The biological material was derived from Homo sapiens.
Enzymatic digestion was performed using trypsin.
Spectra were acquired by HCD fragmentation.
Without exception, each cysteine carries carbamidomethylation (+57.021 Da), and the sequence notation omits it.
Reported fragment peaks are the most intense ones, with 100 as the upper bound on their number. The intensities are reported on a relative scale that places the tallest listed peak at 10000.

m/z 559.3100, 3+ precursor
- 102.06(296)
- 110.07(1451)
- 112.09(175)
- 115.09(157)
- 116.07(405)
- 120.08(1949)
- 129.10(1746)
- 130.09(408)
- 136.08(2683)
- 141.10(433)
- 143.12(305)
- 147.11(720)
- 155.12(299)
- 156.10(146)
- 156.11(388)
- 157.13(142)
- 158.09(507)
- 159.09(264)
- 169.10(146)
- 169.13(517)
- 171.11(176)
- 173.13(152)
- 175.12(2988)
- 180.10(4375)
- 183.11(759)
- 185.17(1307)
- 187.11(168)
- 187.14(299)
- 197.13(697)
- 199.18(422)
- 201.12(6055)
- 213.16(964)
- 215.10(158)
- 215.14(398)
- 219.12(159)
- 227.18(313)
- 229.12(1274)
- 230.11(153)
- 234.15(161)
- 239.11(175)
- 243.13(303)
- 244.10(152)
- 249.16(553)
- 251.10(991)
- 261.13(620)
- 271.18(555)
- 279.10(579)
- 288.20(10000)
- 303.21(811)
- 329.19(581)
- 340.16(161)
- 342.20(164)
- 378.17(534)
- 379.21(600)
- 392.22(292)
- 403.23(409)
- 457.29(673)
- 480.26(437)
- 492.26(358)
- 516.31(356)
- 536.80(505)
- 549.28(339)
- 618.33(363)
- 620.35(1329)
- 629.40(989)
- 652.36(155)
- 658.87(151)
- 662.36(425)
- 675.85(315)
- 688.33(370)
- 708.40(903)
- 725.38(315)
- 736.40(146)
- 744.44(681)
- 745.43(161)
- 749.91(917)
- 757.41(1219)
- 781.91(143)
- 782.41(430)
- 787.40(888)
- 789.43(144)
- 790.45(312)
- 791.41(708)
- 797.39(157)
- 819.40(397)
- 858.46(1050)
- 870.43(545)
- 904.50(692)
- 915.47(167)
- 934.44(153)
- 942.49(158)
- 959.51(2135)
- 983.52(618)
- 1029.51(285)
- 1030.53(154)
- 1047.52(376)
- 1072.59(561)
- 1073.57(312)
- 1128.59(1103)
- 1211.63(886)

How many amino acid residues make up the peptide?
Number of residues: 14.

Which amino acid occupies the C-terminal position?
Arginine [R].

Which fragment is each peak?
* 175.12 = y_1 +R
* 288.20 = y_2 +I
* 403.23 = y_3 +D
* 516.31 = y_4 +L
* 629.40 = y_5 +L
* 744.44 = y_6 +D
* 1073.57 = y_9 +SEI
* 658.87 = y_11 2+ +SR
* 708.40 = y_12 2+ +V
* 781.91 = y_13 2+ +M[Oxidation]
* 261.13 = b_2 +IM[Oxidation]
* 819.40 = b_7
* 1047.52 = b_9 +ID
* 158.09 = y_1-NH3
* 271.18 = y_2-NH3
* 749.91 = y_13-CH4SO 2+
* 197.13 = b_2-CH4SO
* 915.47 = b_8-NH3
* 983.52 = b_9-CH4SO
* 1029.51 = b_9-H2O
* 791.41 = a_7
* 342.20 = int(IDL)
* 102.06 = imm(E)
* 112.09 = imm(R-NH3)

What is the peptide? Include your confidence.
- IM[Oxidation]VSRSEIDLLDIR: 90%

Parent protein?
Annexin A3 (ANXA3, P12429), residues 275 to 288.

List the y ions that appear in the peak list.
y1, y2, y3, y4, y5, y6, y9, y11, y12 and y13.

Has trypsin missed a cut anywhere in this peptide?
It contains 1, located after R5.

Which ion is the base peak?
m/z 288.20 = y_2; the last 2 residues (IR), charge 1+.